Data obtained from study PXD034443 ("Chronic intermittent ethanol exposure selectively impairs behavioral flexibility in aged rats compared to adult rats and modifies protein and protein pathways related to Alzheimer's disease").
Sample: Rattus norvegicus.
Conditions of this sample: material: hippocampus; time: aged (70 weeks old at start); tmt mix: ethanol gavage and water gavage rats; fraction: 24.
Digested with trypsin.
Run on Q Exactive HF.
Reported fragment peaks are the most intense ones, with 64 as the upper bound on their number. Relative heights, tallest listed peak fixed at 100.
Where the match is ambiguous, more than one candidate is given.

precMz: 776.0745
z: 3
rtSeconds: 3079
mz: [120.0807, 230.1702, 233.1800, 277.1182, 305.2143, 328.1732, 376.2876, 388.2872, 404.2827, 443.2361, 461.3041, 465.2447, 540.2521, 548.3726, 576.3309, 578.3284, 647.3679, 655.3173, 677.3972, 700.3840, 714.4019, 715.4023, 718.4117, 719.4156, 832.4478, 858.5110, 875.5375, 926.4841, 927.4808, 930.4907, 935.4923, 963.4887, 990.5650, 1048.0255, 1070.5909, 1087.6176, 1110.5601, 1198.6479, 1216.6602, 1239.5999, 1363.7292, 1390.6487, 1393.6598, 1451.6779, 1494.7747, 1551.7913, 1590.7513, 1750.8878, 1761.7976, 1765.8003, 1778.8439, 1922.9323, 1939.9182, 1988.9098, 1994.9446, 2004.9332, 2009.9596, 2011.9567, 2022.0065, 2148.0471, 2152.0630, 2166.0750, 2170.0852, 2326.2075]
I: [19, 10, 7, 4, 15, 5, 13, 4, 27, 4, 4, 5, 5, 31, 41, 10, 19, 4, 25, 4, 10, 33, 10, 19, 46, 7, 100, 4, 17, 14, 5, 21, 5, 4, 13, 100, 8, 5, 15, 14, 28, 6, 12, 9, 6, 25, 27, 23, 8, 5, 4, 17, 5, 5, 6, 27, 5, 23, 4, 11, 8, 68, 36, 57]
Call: [+304.2071]-VGDAQGMFEPDGGGRPK[+304.2071]
Reliability: high
Molecular formula: C88[13C]14H162N24[15N]4O31S; Theoretical neutral mass: 2325.2033 Da; Error: -0.7 ppm; Cleavages seen: 12 of 16; Organism: Rattus norvegicus; Stretches of unproven order: G12-R15, P16-K17
Assigned peaks:
548.3726	y_2
875.5375	y_6
990.5650	y_7
1087.6176	y_8
1216.6602	y_9
1363.7292	y_10
1494.7747	y_11
1551.7913	y_12
1750.8878	y_14
1922.9323	y_16
404.2827	b_1
461.3041	b_2
576.3309	b_3
647.3679	b_4
832.4478	b_6
963.4887	b_7
1110.5601	b_8
1239.5999	b_9
1451.6779	b_11
1778.8439	b_15
858.5110	y_6-NH3
1070.5909	y_8-NH3
1198.6479	y_9-H2O
376.2876	a_1
935.4923	a_7
2326.2075	p
277.1182	internal FE
328.1732	internal GGGR
540.2521	internal PDGGGR
120.0807	immonium F
305.2143	whole tag